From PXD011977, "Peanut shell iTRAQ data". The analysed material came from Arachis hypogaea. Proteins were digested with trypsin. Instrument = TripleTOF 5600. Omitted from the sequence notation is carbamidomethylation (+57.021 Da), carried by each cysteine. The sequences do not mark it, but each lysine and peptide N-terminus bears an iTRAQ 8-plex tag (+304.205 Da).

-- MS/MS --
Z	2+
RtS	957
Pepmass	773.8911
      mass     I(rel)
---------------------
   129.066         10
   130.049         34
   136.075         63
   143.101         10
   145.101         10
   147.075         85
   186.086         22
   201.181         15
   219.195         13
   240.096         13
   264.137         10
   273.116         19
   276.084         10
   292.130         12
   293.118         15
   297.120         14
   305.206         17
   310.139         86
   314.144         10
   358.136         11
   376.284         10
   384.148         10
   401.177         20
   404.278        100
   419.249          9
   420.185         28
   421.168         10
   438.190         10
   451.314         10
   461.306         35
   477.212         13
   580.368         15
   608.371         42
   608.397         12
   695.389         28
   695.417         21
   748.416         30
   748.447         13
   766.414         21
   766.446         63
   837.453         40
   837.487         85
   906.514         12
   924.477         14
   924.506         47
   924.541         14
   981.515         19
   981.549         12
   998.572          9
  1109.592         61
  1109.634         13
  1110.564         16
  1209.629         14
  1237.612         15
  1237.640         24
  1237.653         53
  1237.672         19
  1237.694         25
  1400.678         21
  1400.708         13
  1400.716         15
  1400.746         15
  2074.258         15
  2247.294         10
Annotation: 147.075 -> y1 +Q | 310.139 -> y2 +Y | 438.190 -> y3 +Q | 404.278 -> b1 +V | 461.306 -> b2 +G | 608.371 -> b3 +F | 695.389 -> b4 +S | 766.446 -> b5 +A | 837.487 -> b6 +A | 924.506 -> b7 +S | 981.515 -> b8 +G | 1109.592 -> b9 +Q | 1237.653 -> b10 +Q | 1400.708 -> b11 +Y | 129.066 -> y1-H2O | 130.049 -> y1-NH3 | 292.130 -> y2-H2O | 293.118 -> y2-NH3 | 420.185 -> y3-H2O | 421.168 -> y3-NH3 | 748.416 -> b5-H2O | 906.514 -> b7-H2O | 376.284 -> a1 | 580.368 -> a3 | 186.086 -> int(GQ) | 273.116 -> int(SGQ) | 314.144 -> int(GQQ) | 401.177 -> int(SGQQ) | 136.075 -> Imm-Y
Proposed peptide: VGFSAASGQQYQ
Confidence: very strong
Chemical formula: C61[13C]7H103N18[15N]O22
Calculated mass: 1545.7730 Da
Mass error: -3.5 ppm
Explained intensity: 67%
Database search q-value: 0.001
Measured neutral mass: 1545.768 Da
Peptide ends: one end was not made by the enzyme